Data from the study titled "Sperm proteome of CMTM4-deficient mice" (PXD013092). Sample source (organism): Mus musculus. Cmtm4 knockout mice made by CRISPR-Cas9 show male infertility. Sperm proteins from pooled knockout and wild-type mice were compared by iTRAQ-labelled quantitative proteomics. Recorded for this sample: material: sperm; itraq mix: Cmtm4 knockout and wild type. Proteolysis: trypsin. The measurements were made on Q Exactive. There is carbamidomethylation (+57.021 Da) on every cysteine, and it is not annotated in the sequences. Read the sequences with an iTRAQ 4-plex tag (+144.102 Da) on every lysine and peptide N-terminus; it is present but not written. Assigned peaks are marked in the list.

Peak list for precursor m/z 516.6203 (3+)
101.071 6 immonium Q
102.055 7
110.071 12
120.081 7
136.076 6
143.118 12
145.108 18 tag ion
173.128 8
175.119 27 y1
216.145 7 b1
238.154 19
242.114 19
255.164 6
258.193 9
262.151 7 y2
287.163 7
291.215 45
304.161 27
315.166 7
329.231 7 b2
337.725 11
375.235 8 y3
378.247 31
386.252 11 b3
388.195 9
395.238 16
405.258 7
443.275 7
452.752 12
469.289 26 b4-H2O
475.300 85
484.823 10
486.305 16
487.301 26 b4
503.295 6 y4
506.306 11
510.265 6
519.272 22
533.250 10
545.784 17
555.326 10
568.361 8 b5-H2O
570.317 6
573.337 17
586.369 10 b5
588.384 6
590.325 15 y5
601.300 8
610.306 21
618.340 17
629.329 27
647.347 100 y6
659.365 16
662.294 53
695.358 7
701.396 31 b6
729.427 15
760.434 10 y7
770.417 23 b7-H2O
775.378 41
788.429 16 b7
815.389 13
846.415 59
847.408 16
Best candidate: ALGTVDSIGSQLSR
Confidence: very strong
Mods: only the fixed ones | Molecular formula: C62[13C]3H114N19[15N]O23 | Error: -3.0 ppm | Intensity explained: 31% | Bonds covered: 13 of 13 | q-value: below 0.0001 | Protein: Solute carrier family 35 member F2 (Slc35f2, Q7TML3) | Protein's organism: Mus musculus | Order not fixed by the main ion series: none